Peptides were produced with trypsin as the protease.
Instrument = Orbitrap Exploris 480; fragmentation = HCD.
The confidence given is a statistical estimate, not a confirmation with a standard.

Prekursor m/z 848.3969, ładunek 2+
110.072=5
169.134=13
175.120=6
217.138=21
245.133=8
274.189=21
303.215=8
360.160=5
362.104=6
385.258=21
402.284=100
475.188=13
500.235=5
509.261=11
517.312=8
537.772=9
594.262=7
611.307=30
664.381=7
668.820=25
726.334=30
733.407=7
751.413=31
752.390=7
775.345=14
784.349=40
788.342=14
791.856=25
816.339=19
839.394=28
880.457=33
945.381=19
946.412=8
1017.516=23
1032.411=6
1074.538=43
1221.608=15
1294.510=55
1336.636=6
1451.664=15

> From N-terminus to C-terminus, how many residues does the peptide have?
A total of 14 residues.

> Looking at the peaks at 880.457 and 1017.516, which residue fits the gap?
The gap comes to 137.059. The residue that fits is histidine (H), residue mass 137.059.

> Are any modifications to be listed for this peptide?
No.

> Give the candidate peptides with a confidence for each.
LMDDFGHESFDVRK
Match probability: 0.99

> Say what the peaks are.
402.284 (y3) | 1294.510 (b11) | 1074.538 (y9) | 880.457 (y7) | 751.413 (y6) | 611.307 (y10^2) | 726.334 (y12^2) | 839.394 (prec-H2O^2) | 791.856 (y13^2) | 668.820 (y11^2) | 1017.516 (y8) | 217.138 (a2) | 385.258 (y3-NH3) | 945.381 (b8) | 816.339 (b7) | 1451.664 (y12) | 1221.608 (y10) | 775.345 (b13^2) | 788.342 (a7) | 475.188 (b4) | 509.261 (y8^2) | 537.772 (y9^2) | 245.133 (b2) | 303.215 (y2) | 517.312 (y4) | 664.381 (y5) | 733.407 (y6-H2O) | 362.104 (internal MDD) | 1336.636 (y11) | 1032.411 (b9) | 110.072 (H immonium) | 360.160 (b3)